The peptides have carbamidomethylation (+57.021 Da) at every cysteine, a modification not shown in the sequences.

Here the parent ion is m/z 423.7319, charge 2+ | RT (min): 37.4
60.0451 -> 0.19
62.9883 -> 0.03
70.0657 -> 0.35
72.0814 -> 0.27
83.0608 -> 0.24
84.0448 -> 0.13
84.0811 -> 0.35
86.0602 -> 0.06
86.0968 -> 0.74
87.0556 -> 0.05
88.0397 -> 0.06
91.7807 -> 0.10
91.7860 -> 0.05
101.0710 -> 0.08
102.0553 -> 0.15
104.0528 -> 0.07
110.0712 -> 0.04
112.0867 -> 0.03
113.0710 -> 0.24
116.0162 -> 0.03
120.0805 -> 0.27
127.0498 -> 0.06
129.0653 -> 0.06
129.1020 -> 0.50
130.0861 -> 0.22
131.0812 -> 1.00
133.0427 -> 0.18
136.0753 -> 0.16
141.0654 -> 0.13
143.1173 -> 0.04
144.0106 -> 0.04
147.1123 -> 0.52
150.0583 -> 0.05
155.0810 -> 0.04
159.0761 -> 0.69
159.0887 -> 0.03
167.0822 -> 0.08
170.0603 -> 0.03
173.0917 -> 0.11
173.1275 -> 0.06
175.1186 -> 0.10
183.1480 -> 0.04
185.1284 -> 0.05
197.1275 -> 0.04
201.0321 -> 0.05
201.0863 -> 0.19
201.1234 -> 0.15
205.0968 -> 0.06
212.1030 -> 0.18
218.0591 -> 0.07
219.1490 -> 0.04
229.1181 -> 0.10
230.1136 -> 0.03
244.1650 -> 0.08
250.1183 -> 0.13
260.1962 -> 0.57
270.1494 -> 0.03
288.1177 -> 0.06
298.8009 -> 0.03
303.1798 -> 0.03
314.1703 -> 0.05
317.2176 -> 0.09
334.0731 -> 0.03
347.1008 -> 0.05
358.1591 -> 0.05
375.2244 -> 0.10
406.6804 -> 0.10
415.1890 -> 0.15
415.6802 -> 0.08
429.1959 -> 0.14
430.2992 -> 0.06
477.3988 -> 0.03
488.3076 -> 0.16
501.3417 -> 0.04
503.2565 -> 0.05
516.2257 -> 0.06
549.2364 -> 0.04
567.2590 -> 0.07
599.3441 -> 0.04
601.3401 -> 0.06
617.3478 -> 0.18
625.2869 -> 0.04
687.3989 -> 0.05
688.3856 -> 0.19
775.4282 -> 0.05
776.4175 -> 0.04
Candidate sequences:
  ASAELDIK (99%)
Modified residues: none | Formula: C36H63N9O14 | Calculated monoisotopic mass: 845.4494 Da | Cleavages seen: 6 of 7 | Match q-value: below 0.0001 | Protein: Microtubule-associated protein 1B (Map1b, P14873) | Residues: 1232-1239 | Measured neutral mass: 845.449 Da
Explained peaks: y1 = 147.1123; y2 = 260.1962; y3 = 375.2244; y4 = 488.3076; y5 = 617.3478; y6 = 688.3856; b2 = 159.0761; b3 = 230.1136; y1-H2O = 129.1020; y1-NH3 = 130.0861; y5-H2O = 599.3441; b2-H2O = 141.0654; b3-H2O = 212.1030; a2 = 131.0812; int. AE-CO = 173.0917; int. AE = 201.0863; int. LD-CO = 201.1234; int. LD = 229.1181; int. SAE = 288.1177; int. AEL = 314.1703; int. ELD = 358.1591; int. AELD = 429.1959; imm(S) = 60.0451; imm(E-H2O) = 84.0448; imm(K-NH3) = 84.0811; imm(L/I) = 86.0968; imm(D) = 88.0397; imm(E) = 102.0553

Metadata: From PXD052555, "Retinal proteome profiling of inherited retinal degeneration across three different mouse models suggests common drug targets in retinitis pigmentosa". Sampled organism(s): Mus musculus. Proteins were subjected to digestion with trypsin. Peptides were fragmented with HCD and the spectra were recorded on Q Exactive.